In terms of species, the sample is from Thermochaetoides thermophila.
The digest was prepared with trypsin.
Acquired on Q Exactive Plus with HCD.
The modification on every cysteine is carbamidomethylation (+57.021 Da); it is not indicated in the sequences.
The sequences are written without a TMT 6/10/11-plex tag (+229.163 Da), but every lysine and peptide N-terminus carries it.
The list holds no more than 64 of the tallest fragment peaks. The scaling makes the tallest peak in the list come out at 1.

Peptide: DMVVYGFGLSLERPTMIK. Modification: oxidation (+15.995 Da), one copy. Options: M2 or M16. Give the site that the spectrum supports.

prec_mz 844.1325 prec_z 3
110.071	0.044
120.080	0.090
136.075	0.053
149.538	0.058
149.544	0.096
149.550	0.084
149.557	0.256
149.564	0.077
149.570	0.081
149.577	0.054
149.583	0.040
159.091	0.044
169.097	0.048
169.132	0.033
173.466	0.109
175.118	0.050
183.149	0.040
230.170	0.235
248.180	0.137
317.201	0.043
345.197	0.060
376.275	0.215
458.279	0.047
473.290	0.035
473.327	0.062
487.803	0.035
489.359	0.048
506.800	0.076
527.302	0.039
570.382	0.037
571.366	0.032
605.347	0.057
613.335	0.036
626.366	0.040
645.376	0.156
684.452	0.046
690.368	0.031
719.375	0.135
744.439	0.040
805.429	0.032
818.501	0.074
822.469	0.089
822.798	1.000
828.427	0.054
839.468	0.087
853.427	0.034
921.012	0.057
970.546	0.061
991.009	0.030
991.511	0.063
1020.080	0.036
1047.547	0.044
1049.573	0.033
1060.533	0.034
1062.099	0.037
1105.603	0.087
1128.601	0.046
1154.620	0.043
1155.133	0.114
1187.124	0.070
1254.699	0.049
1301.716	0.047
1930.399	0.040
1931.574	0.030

The modification resides on M2; written in full, DM[Oxidation]VVYGFGLSLERPTMIK. What is seen for y5 at 818.501, y14^2 at 921.012 and y15^2 at 970.546 fits M2 and does not fit M16.

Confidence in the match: 0.99
Peak labels:
376.275	y1
489.359	y2
818.501	y5
487.803	y6^2
921.012	y14^2
970.546	y15^2
1020.080	y16^2
345.197	b1
690.368	b4
853.427	b5
527.302	b3-64
626.366	b4-64
317.201	a1
822.798	precursor-64^3
120.080	F immonium
136.075	Y immonium
230.170	cleaved tag